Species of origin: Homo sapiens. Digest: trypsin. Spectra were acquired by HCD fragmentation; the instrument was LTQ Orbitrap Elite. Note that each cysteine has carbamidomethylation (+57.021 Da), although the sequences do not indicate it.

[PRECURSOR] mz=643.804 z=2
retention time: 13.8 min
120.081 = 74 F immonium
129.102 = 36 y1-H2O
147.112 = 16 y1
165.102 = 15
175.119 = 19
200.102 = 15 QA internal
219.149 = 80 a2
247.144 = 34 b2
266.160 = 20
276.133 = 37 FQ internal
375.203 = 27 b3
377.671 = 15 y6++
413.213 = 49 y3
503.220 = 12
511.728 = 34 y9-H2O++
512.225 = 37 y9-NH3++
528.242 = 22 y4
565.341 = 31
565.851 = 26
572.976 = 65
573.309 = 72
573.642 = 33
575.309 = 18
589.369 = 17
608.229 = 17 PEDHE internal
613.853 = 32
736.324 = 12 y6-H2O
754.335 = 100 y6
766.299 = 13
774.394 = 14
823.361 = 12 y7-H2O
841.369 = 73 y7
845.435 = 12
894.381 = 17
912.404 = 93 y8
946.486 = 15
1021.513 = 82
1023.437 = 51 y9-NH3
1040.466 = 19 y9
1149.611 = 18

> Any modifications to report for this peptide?
No reportable modification.

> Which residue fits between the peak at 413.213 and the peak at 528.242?
The spacing comes out at 115.029. That corresponds to aspartate (D), residue mass 115.027.

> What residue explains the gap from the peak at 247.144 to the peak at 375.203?
The interval measures 128.059 and matches glutamine (Q), residue mass 128.059.

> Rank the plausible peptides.
1. VFQASPEDHEK, probability 0.99

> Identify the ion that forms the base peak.
The signal at m/z 754.335 is annotated y6: the last 6 residues (PEDHEK), charge 1+.

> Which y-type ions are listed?
y1, y3, y4, y6, y7, y8 and y9.